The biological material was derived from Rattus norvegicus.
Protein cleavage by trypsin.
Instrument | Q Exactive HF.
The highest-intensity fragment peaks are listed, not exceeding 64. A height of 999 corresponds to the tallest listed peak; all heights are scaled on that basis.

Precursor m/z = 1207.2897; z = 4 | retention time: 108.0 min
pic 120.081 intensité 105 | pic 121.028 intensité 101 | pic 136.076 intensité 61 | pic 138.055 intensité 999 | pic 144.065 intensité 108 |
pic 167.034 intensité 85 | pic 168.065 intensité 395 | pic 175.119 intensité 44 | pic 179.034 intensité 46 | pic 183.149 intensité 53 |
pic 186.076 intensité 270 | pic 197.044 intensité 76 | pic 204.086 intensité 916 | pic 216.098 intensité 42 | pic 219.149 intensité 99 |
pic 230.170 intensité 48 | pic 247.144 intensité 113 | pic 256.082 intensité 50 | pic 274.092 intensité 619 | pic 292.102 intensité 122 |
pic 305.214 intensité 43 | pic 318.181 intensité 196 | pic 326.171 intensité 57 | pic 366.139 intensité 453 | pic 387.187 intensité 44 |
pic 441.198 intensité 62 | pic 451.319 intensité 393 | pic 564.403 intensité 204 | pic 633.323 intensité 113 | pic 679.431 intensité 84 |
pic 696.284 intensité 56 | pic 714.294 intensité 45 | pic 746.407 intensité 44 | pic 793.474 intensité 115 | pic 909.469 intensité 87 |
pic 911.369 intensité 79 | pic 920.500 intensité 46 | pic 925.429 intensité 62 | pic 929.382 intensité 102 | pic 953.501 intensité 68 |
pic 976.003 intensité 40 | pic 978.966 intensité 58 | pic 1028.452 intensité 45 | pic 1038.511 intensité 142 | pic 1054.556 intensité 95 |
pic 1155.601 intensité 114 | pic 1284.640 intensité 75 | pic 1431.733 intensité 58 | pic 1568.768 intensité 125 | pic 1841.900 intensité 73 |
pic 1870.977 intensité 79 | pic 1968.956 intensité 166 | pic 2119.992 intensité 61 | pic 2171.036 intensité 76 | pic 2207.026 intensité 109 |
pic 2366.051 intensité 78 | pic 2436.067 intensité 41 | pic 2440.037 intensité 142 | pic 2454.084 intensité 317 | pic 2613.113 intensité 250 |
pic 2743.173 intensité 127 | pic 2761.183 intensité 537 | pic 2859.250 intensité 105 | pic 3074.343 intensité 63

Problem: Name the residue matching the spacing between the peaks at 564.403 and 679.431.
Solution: Gap: 115.028 | Match: aspartate (D) | Residue mass: 115.027

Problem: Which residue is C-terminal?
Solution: Lysine, symbol K.

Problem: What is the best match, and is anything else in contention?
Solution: FVAISDLYEPIDDGSESQVFC[+57.0215]SC[+57.0215]SYDATTHFETTC[+57.0215]NDIK[+304.2071]
Probability: 99%

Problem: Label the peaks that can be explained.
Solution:
* 120.081 = F immonium
* 136.076 = Y immonium
* 219.149 = a2+
* 247.144 = b2+
* 305.214 = tag ion
* 318.181 = b3+
* 326.171 = int. PID
* 387.187 = int. AISD
* 441.198 = int. PIDD
* 451.319 = y1+
* 564.403 = y2+
* 633.323 = b6+
* 679.431 = y3+
* 746.407 = b7+
* 793.474 = y4+
* 909.469 = b8+
* 953.501 = y5+
* 978.966 = y14++
* 1038.511 = b9+
* 1054.556 = y6+
* 1155.601 = y7+
* 1284.640 = y8+
* 1568.768 = y10+
* 1841.900 = y13+
* 2119.992 = y15+
* 2207.026 = y16+
* 2436.067 = y18-H2O+
* 2454.084 = y18+
* 2743.173 = y20-H2O+
* 2761.183 = y20+

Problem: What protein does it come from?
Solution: Rab GDP dissociation inhibitor alpha (Gdi1, P50398), residues 380 to 418.

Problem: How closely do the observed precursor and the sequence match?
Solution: Theoretical m/z 1207.2902; mass error -0.4 ppm.

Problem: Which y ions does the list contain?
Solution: y1, y2, y3, y4, y5, y6, y7, y8, y10, y13, y14, y15, y16, y18 and y20.

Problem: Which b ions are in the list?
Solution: b2, b3, b6, b7, b8 and b9.